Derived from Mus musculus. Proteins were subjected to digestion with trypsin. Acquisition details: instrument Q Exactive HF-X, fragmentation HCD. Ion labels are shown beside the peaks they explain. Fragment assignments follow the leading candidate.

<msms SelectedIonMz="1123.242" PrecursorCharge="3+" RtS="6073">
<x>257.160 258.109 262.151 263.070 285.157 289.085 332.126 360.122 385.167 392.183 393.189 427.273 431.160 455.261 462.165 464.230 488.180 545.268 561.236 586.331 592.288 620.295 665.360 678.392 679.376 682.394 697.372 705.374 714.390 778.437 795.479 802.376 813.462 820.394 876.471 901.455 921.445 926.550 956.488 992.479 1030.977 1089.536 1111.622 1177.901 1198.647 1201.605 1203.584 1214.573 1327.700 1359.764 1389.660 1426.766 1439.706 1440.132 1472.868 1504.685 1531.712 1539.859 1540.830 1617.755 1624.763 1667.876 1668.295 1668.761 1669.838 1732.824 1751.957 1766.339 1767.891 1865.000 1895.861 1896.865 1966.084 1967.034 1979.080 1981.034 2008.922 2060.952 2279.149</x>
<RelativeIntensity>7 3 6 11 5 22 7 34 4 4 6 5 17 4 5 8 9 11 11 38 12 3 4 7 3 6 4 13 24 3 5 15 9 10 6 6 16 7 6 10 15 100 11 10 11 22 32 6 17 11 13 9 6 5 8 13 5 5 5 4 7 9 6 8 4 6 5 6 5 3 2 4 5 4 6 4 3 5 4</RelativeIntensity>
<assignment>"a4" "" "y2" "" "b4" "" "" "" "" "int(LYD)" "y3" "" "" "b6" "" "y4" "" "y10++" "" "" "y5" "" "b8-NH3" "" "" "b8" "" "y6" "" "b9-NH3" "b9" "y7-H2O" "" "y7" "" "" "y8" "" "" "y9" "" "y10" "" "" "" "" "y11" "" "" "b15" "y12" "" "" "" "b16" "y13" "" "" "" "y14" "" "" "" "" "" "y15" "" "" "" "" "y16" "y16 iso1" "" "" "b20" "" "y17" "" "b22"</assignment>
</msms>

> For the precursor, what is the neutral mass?
3366.704 Da, calculated as (m/z − 1.00728) × 3.

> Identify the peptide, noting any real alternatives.
AGGVGLNLIGGSHLILYDIDWNPATDIQAMSR
P(correct): 0.99

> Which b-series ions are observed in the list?
b4, b6, b8, b9, b15, b16, b20 and b22.